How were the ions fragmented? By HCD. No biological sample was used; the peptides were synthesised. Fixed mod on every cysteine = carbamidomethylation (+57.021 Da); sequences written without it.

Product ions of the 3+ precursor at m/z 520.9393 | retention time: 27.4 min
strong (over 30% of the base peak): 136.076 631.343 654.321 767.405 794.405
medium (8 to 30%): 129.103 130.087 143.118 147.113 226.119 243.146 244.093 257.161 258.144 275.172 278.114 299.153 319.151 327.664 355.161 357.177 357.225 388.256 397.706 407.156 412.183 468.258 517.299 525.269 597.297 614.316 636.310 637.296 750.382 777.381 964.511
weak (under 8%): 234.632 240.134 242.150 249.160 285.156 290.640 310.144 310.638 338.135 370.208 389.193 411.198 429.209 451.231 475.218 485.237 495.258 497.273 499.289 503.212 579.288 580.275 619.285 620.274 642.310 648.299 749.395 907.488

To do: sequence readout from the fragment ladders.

Since the precursor at m/z 520.9393 has charge 3+, its neutral mass is 1559.796 Da.

From the C-terminus, the y series, with water plus one proton (19.018) as its origin:
y1 147.113: +128.095 = K
y2 275.172: +128.059 = Q
y3 388.256: +113.084 = L/I
y4 517.299: +129.043 = E
y5 631.343: +114.044 = N
y6 794.405: +163.062 = Y
y7 907.488: +113.083 = L/I
y8 964.511: +57.023 = G
From the final y ion to the whole peptide (MH+): 596.29 = a gap (residues unknown)

b-ion series, N-terminus onward, starting at 1.007 (a proton):
b2 243.146: +242.139 = perhaps E + L/I, or K + N (order unknown)
b4 468.258: +225.112 = perhaps P + Q (order unknown)
b5 597.297: +129.039 = E
b6 654.321: +57.024 = G
b7 767.405: +113.084 = L/I

What the steps support is [242.139 Da][225.112 Da]EGLYNELQK; they leave the rest open. I and L are not distinguished.

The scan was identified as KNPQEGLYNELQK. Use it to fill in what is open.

The gap of 242.139 is KN, calculated 242.138.
The gap of 225.112 is PQ, calculated 225.111.
The peptide's calculated mass is 1559.794 Da.

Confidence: 99%
Explained peaks: imm Y (136.076), y6 (794.405), y5 (631.343), b6 (654.321), b7 (767.405), y1-H2O (129.103), b4 (468.258), y3 (388.256), b6-NH3 (637.296), y4 (517.299), y2 (275.172), b2-NH3 (226.119), y2-NH3 (258.144), y1 (147.113), internal-PQE (355.161), internal-YNE (407.156), b5²⁺ (299.153), y6²⁺ (397.706), internal-YN (278.114), b7-NH3 (750.382), internal-NE (244.093), y5-NH3 (614.316), b6-NH3²⁺ (319.151), y6-NH3 (777.381), internal-PQEGL (525.269), internal-PQEG (412.183), b2 (243.146), y2-H2O (257.161), b6-H2O (636.310), b5 (597.297), b6²⁺ (327.664), y8 (964.511), internal-NEL (357.177), y1-NH3 (130.087), b5-NH3²⁺ (290.640), y7 (907.488), b4-NH3 (451.231), b7-H2O (749.395), internal-LQ (242.150), y4-H2O (499.289), y6-NH3²⁺ (389.193), b5-NH3 (580.275), b4²⁺ (234.632), b5-H2O (579.288), internal-NELQ (485.237)